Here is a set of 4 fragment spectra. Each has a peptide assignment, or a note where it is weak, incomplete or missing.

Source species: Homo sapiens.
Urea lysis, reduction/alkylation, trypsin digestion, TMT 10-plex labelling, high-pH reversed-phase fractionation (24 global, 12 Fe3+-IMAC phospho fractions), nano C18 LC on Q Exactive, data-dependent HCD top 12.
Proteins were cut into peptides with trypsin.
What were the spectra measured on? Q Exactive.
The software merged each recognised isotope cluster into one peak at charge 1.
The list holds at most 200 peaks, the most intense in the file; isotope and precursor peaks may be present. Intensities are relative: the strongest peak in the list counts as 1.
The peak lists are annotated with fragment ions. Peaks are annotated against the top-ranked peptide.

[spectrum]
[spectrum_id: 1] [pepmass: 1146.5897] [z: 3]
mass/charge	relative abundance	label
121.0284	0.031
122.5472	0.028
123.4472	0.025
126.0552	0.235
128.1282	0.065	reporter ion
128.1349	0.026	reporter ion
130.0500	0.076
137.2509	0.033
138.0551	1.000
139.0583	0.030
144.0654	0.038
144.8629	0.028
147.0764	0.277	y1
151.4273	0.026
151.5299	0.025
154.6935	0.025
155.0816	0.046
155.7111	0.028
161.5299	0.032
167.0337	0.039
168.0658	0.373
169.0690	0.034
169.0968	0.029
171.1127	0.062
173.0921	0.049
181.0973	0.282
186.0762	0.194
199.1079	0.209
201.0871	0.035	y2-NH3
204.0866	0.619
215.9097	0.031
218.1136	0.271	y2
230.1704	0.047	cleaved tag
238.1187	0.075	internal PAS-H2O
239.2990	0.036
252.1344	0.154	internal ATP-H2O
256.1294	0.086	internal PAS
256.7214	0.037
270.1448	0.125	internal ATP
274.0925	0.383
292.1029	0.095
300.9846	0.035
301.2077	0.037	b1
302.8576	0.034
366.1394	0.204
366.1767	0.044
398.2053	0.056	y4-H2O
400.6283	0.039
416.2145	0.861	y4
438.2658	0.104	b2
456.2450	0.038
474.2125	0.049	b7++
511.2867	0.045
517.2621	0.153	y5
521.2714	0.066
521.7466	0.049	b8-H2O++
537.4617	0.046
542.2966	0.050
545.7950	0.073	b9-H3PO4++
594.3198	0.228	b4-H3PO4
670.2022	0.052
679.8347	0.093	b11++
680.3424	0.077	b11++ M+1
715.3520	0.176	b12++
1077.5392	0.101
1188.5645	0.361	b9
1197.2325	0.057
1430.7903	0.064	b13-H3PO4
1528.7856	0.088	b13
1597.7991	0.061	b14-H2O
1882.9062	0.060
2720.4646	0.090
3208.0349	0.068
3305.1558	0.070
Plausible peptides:
* (+229.16)-AHSS(+79.97)PASLQLGAVSPGTLTPTGVVSGPAATPTAQ | tentative
* (+229.16)-AHSSPAS(+79.97)LQLGAVSPGTLTPTGVVSGPAATPTAQ | doubtful
* (+229.16)-AHS(+79.97)SPASLQLGAVSPGTLTPTGVVSGPAATPTAQ | doubtful
Localization is not certain.
From protein: Transcriptional coactivator YAP1 (YAP1, P46937)

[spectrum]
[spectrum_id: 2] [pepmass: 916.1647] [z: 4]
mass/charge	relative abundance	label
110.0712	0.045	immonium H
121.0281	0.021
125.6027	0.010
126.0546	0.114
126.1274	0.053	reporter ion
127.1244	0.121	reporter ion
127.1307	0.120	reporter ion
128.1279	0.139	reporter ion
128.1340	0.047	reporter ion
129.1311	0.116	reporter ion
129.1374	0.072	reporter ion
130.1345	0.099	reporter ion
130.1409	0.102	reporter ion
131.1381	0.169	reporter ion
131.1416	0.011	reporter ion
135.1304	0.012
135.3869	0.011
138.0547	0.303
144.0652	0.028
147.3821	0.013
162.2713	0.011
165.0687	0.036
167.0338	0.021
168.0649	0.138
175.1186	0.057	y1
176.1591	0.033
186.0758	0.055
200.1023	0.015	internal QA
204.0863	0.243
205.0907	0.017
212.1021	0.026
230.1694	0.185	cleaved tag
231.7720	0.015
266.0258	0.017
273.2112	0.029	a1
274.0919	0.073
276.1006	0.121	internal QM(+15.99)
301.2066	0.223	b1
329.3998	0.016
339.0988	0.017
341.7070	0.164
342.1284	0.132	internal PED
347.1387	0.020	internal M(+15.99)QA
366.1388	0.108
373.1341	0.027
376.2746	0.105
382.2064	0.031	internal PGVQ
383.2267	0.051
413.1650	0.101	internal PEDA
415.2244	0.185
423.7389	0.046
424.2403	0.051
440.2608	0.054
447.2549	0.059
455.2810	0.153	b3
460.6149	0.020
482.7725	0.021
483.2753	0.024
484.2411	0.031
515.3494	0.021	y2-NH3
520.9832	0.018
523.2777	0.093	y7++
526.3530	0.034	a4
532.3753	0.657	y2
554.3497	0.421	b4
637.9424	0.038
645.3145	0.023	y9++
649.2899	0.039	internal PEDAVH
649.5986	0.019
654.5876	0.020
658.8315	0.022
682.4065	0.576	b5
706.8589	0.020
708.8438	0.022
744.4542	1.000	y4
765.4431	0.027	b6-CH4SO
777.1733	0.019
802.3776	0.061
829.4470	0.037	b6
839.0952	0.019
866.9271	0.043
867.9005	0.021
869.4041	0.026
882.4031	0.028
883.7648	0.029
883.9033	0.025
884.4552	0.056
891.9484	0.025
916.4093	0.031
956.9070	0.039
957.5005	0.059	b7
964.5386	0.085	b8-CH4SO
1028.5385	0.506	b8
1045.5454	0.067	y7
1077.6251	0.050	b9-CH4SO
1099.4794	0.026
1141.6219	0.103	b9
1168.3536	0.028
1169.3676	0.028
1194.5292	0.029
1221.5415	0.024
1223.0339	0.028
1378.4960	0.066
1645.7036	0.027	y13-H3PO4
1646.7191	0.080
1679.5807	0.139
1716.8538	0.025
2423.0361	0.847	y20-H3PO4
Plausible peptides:
* (+229.16)-APGVQM(+15.99)QAIPEDAVHEDS(+79.97)GDEDGEDPDK(+229.16)R | confident
Modifications: a TMT 6/10/11-plex tag on the N-terminus, oxidation on M6, phosphorylation on S18 and a TMT 6/10/11-plex tag on K28 | Calculated mass: 3660.6293 Da | Mass error: +0.1 ppm | Matched intensity: 68% | Bond coverage: 13 of 28 | From protein: Histone deacetylase 2 (HDAC2, Q92769) | Termini: one end was not made by the enzyme

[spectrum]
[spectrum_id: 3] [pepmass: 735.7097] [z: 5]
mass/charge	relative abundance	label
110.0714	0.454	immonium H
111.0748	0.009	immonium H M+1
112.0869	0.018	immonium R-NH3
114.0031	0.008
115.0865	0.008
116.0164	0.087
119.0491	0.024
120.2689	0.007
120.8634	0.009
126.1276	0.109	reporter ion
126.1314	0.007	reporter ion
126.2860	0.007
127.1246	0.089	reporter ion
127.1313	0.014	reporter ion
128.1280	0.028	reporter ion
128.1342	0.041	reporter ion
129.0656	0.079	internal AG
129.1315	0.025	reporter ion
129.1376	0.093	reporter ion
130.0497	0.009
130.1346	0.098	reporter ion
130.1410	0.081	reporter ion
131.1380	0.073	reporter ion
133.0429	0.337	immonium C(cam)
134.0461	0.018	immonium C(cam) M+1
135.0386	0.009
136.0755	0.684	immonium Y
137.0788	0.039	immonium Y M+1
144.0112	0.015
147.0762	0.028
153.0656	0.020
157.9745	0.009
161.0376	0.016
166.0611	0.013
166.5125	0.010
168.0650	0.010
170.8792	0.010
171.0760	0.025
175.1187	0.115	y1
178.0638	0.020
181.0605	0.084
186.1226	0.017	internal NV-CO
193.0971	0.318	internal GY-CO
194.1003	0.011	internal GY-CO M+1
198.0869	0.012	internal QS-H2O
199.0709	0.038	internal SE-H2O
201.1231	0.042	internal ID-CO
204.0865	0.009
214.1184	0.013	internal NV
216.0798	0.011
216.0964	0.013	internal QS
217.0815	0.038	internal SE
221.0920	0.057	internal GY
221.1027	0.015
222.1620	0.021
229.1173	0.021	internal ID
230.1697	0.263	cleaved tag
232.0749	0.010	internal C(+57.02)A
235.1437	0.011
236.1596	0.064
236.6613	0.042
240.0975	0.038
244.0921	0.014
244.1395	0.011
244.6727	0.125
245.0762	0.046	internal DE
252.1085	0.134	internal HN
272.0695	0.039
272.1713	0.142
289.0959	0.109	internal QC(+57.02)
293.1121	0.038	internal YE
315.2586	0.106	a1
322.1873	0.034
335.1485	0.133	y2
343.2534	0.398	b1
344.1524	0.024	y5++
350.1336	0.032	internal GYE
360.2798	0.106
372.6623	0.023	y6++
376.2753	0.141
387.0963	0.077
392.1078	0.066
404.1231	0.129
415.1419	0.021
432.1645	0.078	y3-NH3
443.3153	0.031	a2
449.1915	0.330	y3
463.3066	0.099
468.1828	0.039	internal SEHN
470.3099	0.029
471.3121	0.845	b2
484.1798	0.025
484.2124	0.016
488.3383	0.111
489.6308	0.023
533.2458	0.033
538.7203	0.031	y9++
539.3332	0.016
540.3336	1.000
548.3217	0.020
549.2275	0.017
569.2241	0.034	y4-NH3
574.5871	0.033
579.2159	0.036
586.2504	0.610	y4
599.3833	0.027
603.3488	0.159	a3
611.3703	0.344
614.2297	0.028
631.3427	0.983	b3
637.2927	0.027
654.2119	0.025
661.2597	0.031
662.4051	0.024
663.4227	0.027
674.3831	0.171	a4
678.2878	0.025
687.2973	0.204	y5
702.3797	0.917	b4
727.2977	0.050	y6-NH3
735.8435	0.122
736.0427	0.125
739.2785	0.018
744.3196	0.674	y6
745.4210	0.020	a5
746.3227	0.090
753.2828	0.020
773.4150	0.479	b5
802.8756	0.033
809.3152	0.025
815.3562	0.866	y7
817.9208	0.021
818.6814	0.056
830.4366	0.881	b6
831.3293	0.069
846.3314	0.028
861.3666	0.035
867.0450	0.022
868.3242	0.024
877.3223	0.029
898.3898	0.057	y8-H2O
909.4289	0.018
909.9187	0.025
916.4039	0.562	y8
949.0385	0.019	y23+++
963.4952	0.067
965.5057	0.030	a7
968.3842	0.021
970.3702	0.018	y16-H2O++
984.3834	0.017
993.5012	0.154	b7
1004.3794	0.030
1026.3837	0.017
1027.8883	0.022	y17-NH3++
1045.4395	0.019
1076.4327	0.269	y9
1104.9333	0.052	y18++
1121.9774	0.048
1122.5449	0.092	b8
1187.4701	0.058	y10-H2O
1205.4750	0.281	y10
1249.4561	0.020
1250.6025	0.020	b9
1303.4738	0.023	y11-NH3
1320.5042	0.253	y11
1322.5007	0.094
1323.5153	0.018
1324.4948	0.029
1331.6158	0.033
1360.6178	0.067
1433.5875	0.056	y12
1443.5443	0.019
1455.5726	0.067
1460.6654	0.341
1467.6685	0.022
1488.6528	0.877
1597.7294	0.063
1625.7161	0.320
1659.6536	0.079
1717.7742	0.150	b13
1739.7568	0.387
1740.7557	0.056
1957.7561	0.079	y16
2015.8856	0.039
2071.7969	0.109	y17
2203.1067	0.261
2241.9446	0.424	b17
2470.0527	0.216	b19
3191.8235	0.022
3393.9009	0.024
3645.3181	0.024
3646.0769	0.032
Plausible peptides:
* (+229.16)-IQC(+57.02)AAGYEQSEHNVC(+57.02)QDIDEC(+57.02)TAGTHNC(+57.02)R with a sodium ion in place of a proton (+21.982 Da); the site is not settled | fairly confident
From protein: EGF-containing fibulin-like extracellular matrix protein 1 (EFEMP1, Q12805)

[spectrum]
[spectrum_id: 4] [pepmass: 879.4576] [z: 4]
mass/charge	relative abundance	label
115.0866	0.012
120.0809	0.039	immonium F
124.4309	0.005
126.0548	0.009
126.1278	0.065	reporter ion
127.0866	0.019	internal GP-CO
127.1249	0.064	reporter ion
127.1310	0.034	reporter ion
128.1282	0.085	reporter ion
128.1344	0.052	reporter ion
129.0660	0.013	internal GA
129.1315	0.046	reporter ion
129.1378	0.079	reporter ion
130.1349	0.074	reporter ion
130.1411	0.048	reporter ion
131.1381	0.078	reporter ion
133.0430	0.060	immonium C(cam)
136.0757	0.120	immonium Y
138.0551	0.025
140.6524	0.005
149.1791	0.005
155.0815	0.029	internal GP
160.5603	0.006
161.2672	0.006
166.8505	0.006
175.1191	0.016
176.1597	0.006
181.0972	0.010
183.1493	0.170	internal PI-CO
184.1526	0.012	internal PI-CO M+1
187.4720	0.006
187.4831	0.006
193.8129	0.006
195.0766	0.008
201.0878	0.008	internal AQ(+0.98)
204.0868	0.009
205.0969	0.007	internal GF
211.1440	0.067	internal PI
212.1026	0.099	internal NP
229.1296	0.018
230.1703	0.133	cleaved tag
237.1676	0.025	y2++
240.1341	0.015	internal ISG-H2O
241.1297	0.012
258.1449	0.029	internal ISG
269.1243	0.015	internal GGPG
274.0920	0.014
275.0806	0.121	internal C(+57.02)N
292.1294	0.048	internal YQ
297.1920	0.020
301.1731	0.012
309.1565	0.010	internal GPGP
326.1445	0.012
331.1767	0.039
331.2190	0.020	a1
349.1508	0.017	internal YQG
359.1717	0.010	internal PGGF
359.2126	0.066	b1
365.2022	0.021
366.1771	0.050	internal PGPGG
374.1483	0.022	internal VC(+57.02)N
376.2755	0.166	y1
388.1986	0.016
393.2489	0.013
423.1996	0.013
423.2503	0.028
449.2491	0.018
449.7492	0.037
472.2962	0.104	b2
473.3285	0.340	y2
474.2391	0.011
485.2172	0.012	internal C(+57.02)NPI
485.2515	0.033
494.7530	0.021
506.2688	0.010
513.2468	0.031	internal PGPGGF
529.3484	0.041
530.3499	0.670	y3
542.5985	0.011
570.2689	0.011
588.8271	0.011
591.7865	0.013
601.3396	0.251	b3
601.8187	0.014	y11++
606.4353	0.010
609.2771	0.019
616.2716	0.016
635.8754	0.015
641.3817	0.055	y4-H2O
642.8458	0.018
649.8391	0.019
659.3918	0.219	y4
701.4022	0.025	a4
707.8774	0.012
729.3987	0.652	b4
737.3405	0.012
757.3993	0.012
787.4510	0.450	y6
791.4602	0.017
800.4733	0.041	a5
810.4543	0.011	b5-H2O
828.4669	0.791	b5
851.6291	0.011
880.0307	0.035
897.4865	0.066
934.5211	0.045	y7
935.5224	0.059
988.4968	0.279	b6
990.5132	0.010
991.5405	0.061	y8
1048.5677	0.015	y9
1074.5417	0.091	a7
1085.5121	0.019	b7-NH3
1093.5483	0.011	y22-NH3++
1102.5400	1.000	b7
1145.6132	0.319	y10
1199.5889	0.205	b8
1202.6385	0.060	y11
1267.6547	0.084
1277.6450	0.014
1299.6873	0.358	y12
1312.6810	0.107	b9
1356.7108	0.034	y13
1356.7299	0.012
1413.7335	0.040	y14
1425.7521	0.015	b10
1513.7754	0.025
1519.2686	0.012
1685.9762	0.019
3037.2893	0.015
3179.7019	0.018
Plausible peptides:
* (+229.16)-ELEQVC(+57.02)NPIISGLYQGAGGPGPGGFGAQ(+0.98)GPK(+229.16) | confident
Modifications: a TMT 6/10/11-plex tag on the N-terminus, carbamidomethylation on C6, deamidation on Q28 and a TMT 6/10/11-plex tag on K31 | Calculated mass: 3513.7968 Da | Mass error: +1.3 ppm | Matched intensity: 88% | Bond coverage: 23 of 30 | From protein: Heat shock 70 kDa protein 1A (HSPA1A, P0DMV8)